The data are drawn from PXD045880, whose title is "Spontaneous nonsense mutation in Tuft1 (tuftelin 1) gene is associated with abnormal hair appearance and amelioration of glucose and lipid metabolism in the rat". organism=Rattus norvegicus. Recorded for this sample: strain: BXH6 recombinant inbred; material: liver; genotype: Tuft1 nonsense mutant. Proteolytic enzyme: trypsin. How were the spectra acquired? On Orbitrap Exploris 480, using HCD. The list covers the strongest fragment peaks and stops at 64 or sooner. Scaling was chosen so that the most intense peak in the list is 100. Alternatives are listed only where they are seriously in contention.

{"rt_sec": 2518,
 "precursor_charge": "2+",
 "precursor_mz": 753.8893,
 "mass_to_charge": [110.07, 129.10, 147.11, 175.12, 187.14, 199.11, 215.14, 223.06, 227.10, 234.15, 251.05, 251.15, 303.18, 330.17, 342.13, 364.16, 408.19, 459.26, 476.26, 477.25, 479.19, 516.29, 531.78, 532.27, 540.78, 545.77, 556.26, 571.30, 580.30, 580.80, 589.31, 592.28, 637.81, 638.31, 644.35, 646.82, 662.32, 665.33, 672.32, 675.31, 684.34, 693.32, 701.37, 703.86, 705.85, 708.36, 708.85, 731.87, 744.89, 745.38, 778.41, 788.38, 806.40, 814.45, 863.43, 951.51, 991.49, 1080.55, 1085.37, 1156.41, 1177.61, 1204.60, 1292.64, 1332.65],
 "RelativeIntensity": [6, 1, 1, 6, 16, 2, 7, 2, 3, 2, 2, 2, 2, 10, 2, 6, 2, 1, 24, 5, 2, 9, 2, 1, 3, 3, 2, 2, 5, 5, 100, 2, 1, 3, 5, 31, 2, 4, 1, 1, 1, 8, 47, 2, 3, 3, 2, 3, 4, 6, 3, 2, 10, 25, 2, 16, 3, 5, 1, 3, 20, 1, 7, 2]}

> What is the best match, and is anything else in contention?
TLDPEHLGQGGVQR
Posterior probability: 0.99

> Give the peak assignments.
  110.07 imm(H)
  175.12 y1
  187.14 a2
  199.11 int PE-CO
  215.14 b2
  227.10 int PE
  251.15 int HL
  303.18 y2
  330.17 b3
  342.13 int DPE
  364.16 int PEH
  459.26 y4
  476.26 y9++
  477.25 int PEHL
  479.19 int DPEH
  516.29 y5
  531.78 y10-H2O++
  540.78 y10++
  556.26 b5
  580.30 y11-H2O++
  580.80 y11-NH3++
  589.31 y11++
  637.81 y12-H2O++
  638.31 y12-NH3++
  644.35 y6
  646.82 y12++
  662.32 int PEHLGQ
  665.33 a6
  675.31 b6-H2O
  684.34 y7-NH3
  693.32 b6
  701.37 y7
  744.89 prec-H2O++
  745.38 prec-H2O++ 13C
  778.41 a7
  806.40 b7
  814.45 y8
  863.43 b8
  951.51 y9
  991.49 b9
  1080.55 y10
  1177.61 y11
  1204.60 b12
  1292.64 y12
  1332.65 b13

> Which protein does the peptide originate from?
Complement C3 (C3, A6KQR3), residues 946 to 959.